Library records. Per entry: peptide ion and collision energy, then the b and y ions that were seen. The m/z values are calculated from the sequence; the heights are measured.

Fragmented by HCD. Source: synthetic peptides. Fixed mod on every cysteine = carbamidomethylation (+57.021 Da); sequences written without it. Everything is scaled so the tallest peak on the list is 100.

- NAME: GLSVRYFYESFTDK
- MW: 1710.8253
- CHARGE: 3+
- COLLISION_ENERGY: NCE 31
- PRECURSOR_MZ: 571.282
n|Product m/z|rel_int (%)|Ion
1|147.1128|16.0|y1
2|171.1128|14.0|b2
3|258.1448|3.0|b3
4|262.1397|8.0|y2
5|363.1874|8.0|y3
6|510.2558|4.0|y4
7|597.2878|16.0|y5
8|676.3777|4.0|b6
9|678.3170|4.0|y10^2
10|726.3304|11.0|y6
11|727.8512|6.0|y11^2
12|771.3672|100.0|y12^2
13|823.4461|5.0|b7
14|986.5094|2.0|b8
15|1115.5520|1.0|b9

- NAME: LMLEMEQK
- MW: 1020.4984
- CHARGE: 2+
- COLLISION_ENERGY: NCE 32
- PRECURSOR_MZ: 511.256
n|Product m/z|rel_int (%)|Ion
1|147.1128|4.0|y1
2|245.1318|31.0|b2
3|275.1714|17.0|y2
4|358.2159|2.0|b3
5|389.1942|1.0|y6^2
6|404.2140|7.0|y3
7|487.2585|1.0|b4
8|535.2545|27.0|y4
9|664.2971|29.0|y5
10|777.3811|100.0|y6
11|908.4216|28.0|y7

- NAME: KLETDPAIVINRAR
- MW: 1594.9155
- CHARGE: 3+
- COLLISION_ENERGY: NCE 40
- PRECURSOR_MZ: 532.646
n|Product m/z|rel_int (%)|Ion
1|175.1190|10.0|y1
2|242.1863|2.0|b2
3|246.1561|2.0|y2
4|364.7299|2.0|y6^2
5|421.2720|2.0|y7^2
6|456.7905|2.0|y8^2
7|505.3169|100.0|y9^2
8|516.3001|2.0|y4
9|562.8304|2.0|y10^2
10|587.3035|2.0|b5
11|613.3542|9.0|y11^2
12|629.3842|3.0|y5
13|677.8755|12.0|y12^2
14|728.4526|4.0|y6
15|734.4175|11.0|y13^2
16|841.5366|2.0|y7
17|912.5737|1.0|y8
18|1009.6265|2.0|y9

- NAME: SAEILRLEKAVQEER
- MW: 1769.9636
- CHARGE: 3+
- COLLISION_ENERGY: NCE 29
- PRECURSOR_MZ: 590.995
n|Product m/z|rel_int (%)|Ion
1|159.0764|76.0|b2
2|175.1190|17.0|y1
3|281.1350|4.0|y4^2
4|288.1190|51.0|b3
5|304.1616|36.0|y2
6|330.6692|6.0|y5^2
7|335.6978|3.0|b6^2
8|366.1878|3.0|y6^2
9|401.2031|10.0|b4
10|430.2352|15.0|y7^2
11|433.2041|16.0|y3
12|456.7611|2.0|b8^2
13|494.7565|2.0|y8^2
14|514.2871|2.0|b5
15|520.8086|4.0|b9^2
16|551.2986|3.0|y9^2
17|556.3271|40.0|b10^2
18|561.2627|52.0|y4
19|605.8613|11.0|b11^2
20|629.3491|15.0|y10^2
21|660.3311|33.0|y5
22|669.8906|1.0|b12^2
23|670.3882|6.0|b6
24|685.8912|46.0|y11^2
25|731.3682|31.0|y6
26|734.4119|8.0|b13^2
27|742.4332|49.0|y12^2
28|783.4723|3.0|b7
29|798.9332|7.0|b14^2
30|806.9545|100.0|y13^2
31|842.4730|11.0|y14^2
32|859.4632|7.0|y7
33|912.5149|15.0|b8
34|988.5058|1.0|y8
35|1040.6099|6.0|b9
36|1101.5898|1.0|y9
37|1111.6470|2.0|b10

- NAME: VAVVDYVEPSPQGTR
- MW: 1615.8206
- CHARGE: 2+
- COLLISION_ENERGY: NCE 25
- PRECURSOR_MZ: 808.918
n|Product m/z|rel_int (%)|Ion
1|171.1128|11.0|b2
2|175.1190|1.0|y1
3|270.1812|29.0|b3
4|333.1881|3.0|y3
5|369.2496|10.0|b4
6|484.2766|11.0|b5
7|558.2994|8.0|y5
8|567.2829|1.0|y10^2
9|645.3315|3.0|y6
10|647.3399|31.0|b6
11|674.3306|2.0|y12^2
12|723.8648|2.0|y13^2
13|742.3842|100.0|y7
14|746.4083|15.0|b7
15|871.4268|64.0|y8
16|875.4509|14.0|b8
17|970.4952|36.0|y9
18|972.5037|4.0|b9
19|1059.5356|1.0|b10
20|1133.5586|18.0|y10
21|1248.5854|32.0|y11
22|1347.6539|11.0|y12

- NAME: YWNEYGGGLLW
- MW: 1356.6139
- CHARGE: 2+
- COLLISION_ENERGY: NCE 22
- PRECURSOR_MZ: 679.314
n|Product m/z|rel_int (%)|Ion
1|205.0972|100.0|y1
2|318.1812|41.0|y2
3|350.1499|8.0|b2
4|431.2653|2.0|y3
5|464.1928|7.0|b3
6|488.2867|2.0|y4
7|545.3082|3.0|y5
8|593.2354|15.0|b4
9|602.3297|14.0|y6
10|756.2988|9.0|b5
11|765.3930|15.0|y7
12|813.3203|3.0|b6
13|870.3417|3.0|b7
14|894.4356|1.0|y8
15|927.3632|13.0|b8
16|1008.4785|2.0|y9
17|1040.4473|47.0|b9
18|1153.5312|52.0|b10

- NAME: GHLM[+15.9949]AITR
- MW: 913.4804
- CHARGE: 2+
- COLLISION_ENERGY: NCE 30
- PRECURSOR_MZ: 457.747
n|Product m/z|rel_int (%)|Ion
1|175.1190|15.0|y1
2|195.0876|100.0|b2
3|276.1666|5.0|y2
4|308.1717|26.0|b3
5|389.2507|4.0|y3
6|429.2367|14.0|y7^2
7|455.2071|3.0|b4
8|460.2878|16.0|y4
9|526.2442|4.0|b5
10|607.3232|22.0|y5
11|720.4073|40.0|y6

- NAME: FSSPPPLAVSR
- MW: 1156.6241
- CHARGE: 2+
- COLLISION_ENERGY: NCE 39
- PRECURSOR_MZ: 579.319
n|Product m/z|rel_int (%)|Ion
1|175.1190|8.0|y1
2|235.1077|5.0|b2
3|262.1510|4.0|y2
4|321.7003|28.0|y6^2
5|361.2194|6.0|y3
6|370.2267|99.0|y7^2
7|418.7531|29.0|y8^2
8|432.2565|16.0|y4
9|545.3406|12.0|y5
10|642.3933|93.0|y6
11|739.4461|100.0|y7
12|836.4988|37.0|y8
13|923.5309|14.0|y9
14|1010.5629|8.0|y10